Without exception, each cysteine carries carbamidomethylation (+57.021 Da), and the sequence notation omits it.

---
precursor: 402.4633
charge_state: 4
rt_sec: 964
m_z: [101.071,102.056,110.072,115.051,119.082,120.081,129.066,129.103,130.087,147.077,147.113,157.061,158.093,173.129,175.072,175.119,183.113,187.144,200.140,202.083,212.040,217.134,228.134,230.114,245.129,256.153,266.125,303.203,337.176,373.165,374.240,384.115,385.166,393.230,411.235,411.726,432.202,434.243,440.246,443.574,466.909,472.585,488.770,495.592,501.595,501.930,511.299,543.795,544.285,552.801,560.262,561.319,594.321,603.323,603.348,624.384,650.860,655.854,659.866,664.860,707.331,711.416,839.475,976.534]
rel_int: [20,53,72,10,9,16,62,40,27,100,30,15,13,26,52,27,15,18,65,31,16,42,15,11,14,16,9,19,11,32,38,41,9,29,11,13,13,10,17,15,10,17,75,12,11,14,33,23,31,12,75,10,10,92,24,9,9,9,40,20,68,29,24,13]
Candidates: {"SSNLTQHQSIHAGVK": "99%"}
PTMs: none
Theoretical neutral mass: 1605.8223 Da
Mass error: +1.1 ppm
Bonds covered: 12 of 14
Annotation:
  101.071 imm. Q
  110.072 imm. H
  129.066 AG internal
  129.103 y1-H2O
  130.087 y1-NH3
  147.077 a2
  147.113 y1
  157.061 b2-H2O
  175.072 b2
  200.140 NL-CO internal
  202.083 SN internal
  228.134 NL internal
  230.114 TQ internal
  256.153 y5²⁺
  266.125 QH internal
  303.203 y3
  374.240 y4
  411.235 y8-H2O²⁺
  411.726 y8-NH3²⁺
  440.246 y12³⁺
  488.770 y9²⁺
  511.299 y5
  543.795 y10-H2O²⁺
  544.285 y10-NH3²⁺
  552.801 y10²⁺
  594.321 y11-H2O²⁺
  603.323 y11²⁺
  624.384 y6
  650.860 y12-H2O²⁺
  659.866 y12²⁺
  711.416 y7
  839.475 y8
  976.534 y9

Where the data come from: The sample is from Homo sapiens. Sample conditions: strain: U2OS; material: cells; method: Q Exactive HF; fraction: F4. Enzyme used for proteolysis: trypsin. Fragmentation type: HCD.